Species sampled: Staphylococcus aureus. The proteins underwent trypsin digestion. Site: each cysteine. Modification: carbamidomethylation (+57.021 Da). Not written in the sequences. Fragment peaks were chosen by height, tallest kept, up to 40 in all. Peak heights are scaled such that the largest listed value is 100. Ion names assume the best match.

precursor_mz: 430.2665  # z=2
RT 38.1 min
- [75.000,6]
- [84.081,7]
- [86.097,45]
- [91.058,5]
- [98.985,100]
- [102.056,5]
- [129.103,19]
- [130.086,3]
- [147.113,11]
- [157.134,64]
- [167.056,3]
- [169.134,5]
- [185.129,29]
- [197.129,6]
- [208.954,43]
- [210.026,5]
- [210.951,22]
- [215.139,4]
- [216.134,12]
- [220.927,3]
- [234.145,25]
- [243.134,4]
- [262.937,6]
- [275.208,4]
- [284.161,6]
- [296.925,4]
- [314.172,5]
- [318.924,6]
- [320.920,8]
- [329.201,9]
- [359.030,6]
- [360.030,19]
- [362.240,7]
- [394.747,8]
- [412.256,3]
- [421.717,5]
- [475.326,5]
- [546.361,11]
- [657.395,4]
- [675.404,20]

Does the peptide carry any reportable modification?
No, nothing to report.

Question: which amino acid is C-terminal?
It is lysine (K).

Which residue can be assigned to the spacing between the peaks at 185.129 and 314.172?
The residue matching the gap of 129.043 is glutamate (E), residue mass 129.043.

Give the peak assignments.
y1 147.113
y2 275.208
y3 362.240
y4 475.326
y5 546.361
y6 675.404
y7^2 394.747
b2 185.129
b3 314.172
y1-18 129.103
y1-17 130.086
y6-18 657.395
y6-18^2 329.201
a2 157.134
int LE-28 215.139
int SK 216.134
int LE 243.134
immonium K-17 84.081
immonium L/I 86.097
immonium E 102.056

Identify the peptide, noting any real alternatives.
ALEALSKK
Certainty: 99%
Next best: -

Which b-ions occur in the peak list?
b2 and b3.

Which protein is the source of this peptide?
Aldehyde-alcohol dehydrogenase (adhE, A0A811I4C6), residues 31 to 38 (not unique: other genes encoding it, 4).